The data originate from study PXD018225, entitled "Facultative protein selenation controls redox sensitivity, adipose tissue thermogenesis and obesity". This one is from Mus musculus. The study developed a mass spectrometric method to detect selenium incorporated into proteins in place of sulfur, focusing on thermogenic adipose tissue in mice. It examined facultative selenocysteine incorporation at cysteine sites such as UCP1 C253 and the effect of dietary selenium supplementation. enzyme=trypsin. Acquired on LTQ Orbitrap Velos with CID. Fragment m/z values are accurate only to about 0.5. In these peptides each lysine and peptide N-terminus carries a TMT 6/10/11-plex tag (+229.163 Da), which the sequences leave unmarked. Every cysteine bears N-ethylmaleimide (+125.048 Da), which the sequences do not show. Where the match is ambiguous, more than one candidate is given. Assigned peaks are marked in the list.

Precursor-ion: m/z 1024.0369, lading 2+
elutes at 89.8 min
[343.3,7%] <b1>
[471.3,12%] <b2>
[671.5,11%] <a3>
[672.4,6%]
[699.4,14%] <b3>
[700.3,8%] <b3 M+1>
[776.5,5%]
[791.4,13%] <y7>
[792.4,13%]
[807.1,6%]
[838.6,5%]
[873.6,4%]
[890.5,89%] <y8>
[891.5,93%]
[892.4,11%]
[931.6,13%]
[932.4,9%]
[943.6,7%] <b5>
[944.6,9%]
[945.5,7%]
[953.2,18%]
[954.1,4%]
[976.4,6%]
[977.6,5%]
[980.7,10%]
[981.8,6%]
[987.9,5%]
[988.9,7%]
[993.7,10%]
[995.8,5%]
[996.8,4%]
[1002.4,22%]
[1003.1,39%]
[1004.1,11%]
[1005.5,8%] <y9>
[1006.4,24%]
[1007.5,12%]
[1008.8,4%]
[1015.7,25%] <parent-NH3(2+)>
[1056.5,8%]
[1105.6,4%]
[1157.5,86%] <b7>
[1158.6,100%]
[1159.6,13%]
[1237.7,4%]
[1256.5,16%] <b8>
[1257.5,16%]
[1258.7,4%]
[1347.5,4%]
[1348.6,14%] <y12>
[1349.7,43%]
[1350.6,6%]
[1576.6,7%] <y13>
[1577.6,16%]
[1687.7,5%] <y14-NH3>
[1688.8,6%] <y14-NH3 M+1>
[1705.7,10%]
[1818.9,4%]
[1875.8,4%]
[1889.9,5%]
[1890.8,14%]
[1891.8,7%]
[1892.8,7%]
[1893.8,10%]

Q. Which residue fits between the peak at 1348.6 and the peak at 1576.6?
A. Subtraction gives 228.0, which matches the residue mass of cysteine (C) with N-ethylmaleimide (228.1).

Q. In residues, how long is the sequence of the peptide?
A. 15 residues in total.

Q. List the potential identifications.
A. LQCPFVDVPTGTYPR, 0.99

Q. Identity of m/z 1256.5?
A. m/z 1256.5 is due to b8, that is, the first 8 residues (LQCPFVDV), charge 1+.